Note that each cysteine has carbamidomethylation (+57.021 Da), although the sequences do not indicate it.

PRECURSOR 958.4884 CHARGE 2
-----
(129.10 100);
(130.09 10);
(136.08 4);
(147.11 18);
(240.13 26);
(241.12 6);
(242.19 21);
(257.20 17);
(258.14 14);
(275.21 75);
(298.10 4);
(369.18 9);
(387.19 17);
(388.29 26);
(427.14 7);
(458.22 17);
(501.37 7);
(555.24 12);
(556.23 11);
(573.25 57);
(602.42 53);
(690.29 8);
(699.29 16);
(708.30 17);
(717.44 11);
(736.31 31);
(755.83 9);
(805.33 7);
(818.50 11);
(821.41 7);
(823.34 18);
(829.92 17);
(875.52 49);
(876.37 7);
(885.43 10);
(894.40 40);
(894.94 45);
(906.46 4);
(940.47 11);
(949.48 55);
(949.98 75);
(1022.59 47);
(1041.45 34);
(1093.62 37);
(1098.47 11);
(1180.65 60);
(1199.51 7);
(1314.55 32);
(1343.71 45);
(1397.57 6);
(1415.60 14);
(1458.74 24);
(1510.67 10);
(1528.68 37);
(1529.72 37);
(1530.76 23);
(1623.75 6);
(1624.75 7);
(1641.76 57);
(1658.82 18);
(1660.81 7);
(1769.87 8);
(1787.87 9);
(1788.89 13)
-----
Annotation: y1-H2O at 129.10, y1-NH3 at 130.09, Imm-Y at 136.08, y1 at 147.11, b2-H2O at 240.13, b2-NH3 at 241.12, int(IK) at 242.19, y2-H2O at 257.20, b2 at 258.14, y2 at 275.21, b3-H2O at 369.18, b3 at 387.19, y3 at 388.29, b4 at 458.22, y4 at 501.37, b5-H2O at 555.24, b5-NH3 at 556.23, b5 at 573.25, y5 at 602.42, b13-H2O++ at 699.29, b13++ at 708.30, y6 at 717.44, b6 at 736.31, b14-H2O++ at 755.83, b7-H2O at 805.33, y7 at 818.50, y15-NH3++ at 821.41, b7 at 823.34, y15++ at 829.92, y8 at 875.52, b8-H2O at 876.37, b16++ at 885.43, precursor-H2O++ at 949.48, precursor-NH3++ at 949.98, y9 at 1022.59, b9 at 1041.45, y10 at 1093.62, b10 at 1098.47, y11 at 1180.65, b11 at 1199.51, b12 at 1314.55, y12 at 1343.71, b13-H2O at 1397.57, b13 at 1415.60, y13 at 1458.74, b14-H2O at 1510.67, b14 at 1528.68, b15-H2O at 1623.75, b15-NH3 at 1624.75, b15 at 1641.76, y15 at 1658.82, b16 at 1769.87, y16 at 1787.87, y16 isotope at 1788.89
Peptide candidates: {"KEEADYSAFGTDTLIKK": 0.99}
Formula: C85H134N20O30
Bond coverage: 16 of 16
Source protein: Partitioning defective 6 homolog beta (PARD6B, Q9BYG5)
Measured neutral mass: 1914.962 Da

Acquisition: Taxon: Homo sapiens. Proteins were cut into peptides with trypsin. Method used for fragmentation: HCD.